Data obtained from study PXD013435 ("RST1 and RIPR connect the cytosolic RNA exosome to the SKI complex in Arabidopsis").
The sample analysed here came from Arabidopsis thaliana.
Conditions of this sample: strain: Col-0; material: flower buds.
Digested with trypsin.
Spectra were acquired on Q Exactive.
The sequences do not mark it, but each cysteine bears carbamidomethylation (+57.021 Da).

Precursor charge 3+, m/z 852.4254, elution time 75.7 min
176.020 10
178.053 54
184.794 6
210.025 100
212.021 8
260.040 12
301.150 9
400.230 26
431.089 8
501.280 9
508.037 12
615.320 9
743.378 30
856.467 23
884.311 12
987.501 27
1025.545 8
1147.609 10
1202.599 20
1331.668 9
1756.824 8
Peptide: NSVNQQKPDTIQSQMLQNTPQR
Certainty: good, 90%
Mods: none
Monoisotopic mass: 2554.2558 Da
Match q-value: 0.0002
Precursor neutral mass: 2554.254 Da
Residues whose order the peaks leave open: N1-V3, N4-Q12, S13-Q14, P20-R22
Fragment ions:
b3: 301.150
y3: 400.230
y4: 501.280
y5: 615.320
y6: 743.378
y7: 856.467
y8: 987.501
y10: 1202.599